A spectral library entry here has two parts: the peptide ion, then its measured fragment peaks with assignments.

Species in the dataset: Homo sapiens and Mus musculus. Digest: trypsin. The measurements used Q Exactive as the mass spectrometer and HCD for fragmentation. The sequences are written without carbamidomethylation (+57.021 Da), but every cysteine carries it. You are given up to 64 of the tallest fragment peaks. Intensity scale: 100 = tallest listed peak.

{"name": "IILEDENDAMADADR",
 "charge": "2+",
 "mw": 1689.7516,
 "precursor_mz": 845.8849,
 "MZ": [154.102, 175.120, 185.164, 199.181, 208.488, 214.723, 215.139, 227.176, 243.386, 305.041, 347.619, 547.247, 749.322, 864.351, 978.394, 1222.461, 1351.509, 1352.544, 1464.586, 1481.950],
 "int": [9, 21, 9, 53, 100, 9, 8, 16, 8, 16, 8, 9, 18, 15, 14, 30, 12, 9, 28, 11],
 "ion": ["", "y1", "", "a2", "", "", "", "b2", "", "", "", "y5", "y7", "y8", "y9", "y11", "y12", "", "y13", ""]}
Conf.: 0.99

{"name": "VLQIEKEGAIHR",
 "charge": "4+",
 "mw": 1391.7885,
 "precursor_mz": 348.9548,
 "MZ": [157.108, 170.226, 175.119, 185.165, 196.145, 197.129, 208.098, 208.673, 214.155, 215.139, 222.124, 224.142, 225.124, 240.133, 242.150, 243.134, 252.146, 258.145, 272.984, 294.167, 295.151, 305.024, 305.056, 312.178, 425.263, 496.295, 536.301, 553.322, 582.310, 593.306, 611.304, 664.354, 682.364, 810.461, 863.219, 939.489],
 "int": [6, 6, 94, 30, 32, 32, 10, 74, 15, 13, 15, 7, 19, 38, 23, 7, 11, 9, 13, 11, 13, 8, 7, 69, 35, 12, 8, 100, 7, 6, 6, 8, 77, 29, 6, 12],
 "ion": ["y1-H2O", "", "y1", "a2", "", "", "", "", "int LQ-CO", "int IE-CO", "", "", "int IE-H2O", "int EK-H2O", "int LQ", "int IE", "", "int EK", "", "y2-H2O", "y2-NH3", "", "", "y2", "y3", "y4", "", "y5", "y10-NH3²⁺", "", "", "y6-H2O", "y6", "y7", "", ""]}
Conf.: 0.99

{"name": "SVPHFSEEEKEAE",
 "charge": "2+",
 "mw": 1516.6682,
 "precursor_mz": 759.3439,
 "MZ": [102.056, 110.072, 129.102, 130.097, 148.061, 159.092, 159.113, 166.061, 178.053, 183.077, 187.108, 195.113, 201.086, 207.125, 219.097, 235.119, 240.134, 252.146, 299.062, 330.129, 348.141, 359.030, 382.186, 421.220, 458.222, 469.222, 476.238, 492.722, 499.716, 548.242, 557.247, 568.287, 592.764, 598.262, 605.276, 617.767, 622.756, 641.292, 650.299, 657.288, 666.292, 685.816, 686.311, 716.313, 727.301, 731.333, 732.302, 734.319, 750.331, 856.351, 861.360, 879.382, 884.058, 913.393, 950.396, 984.440, 1042.437, 1096.473, 1097.469, 1113.479, 1184.527, 1234.518, 1282.542, 1331.559],
 "int": [2, 8, 16, 2, 13, 6, 39, 17, 3, 2, 15, 3, 2, 11, 10, 71, 6, 2, 9, 5, 2, 2, 6, 6, 2, 2, 10, 3, 3, 9, 24, 6, 29, 2, 6, 13, 11, 2, 6, 15, 100, 3, 7, 2, 3, 3, 3, 2, 7, 12, 2, 7, 2, 2, 16, 5, 6, 3, 24, 3, 2, 6, 2, 9],
 "ion": ["immonium E", "immonium H", "", "", "y1", "", "a2", "", "", "", "b2", "", "y2-H2O", "int PH-CO", "y2", "int PH", "", "", "", "y3-H2O", "y3", "", "int PHF", "b4", "y4-H2O", "int PHFS", "y4", "", "", "", "", "b5", "", "int PHFSE", "y5", "y10²⁺", "", "b11-H2O²⁺", "b11²⁺", "y11-H2O²⁺", "y11²⁺", "b12²⁺", "", "y6-H2O", "int PHFSEE", "", "", "y6", "parent-H2O²⁺", "", "", "", "", "b8", "y8", "", "b9", "", "y9", "", "", "y10", "b11-NH3", "y11"]}
Conf.: 0.99

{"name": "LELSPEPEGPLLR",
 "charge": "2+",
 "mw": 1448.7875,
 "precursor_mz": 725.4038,
 "MZ": [175.119, 199.108, 201.124, 207.599, 207.623, 215.139, 227.104, 243.135, 259.338, 316.364, 555.363, 600.876, 781.461, 782.454, 854.079, 1007.555, 1094.589, 1487.750],
 "int": [12, 9, 13, 100, 23, 18, 18, 37, 8, 6, 8, 7, 43, 10, 8, 52, 17, 8],
 "ion": ["y1", "int PE-CO", "int LS", "", "", "a2", "int PE", "b2", "", "", "y5", "", "y7", "", "", "y9", "y10", ""]}
Conf.: 0.99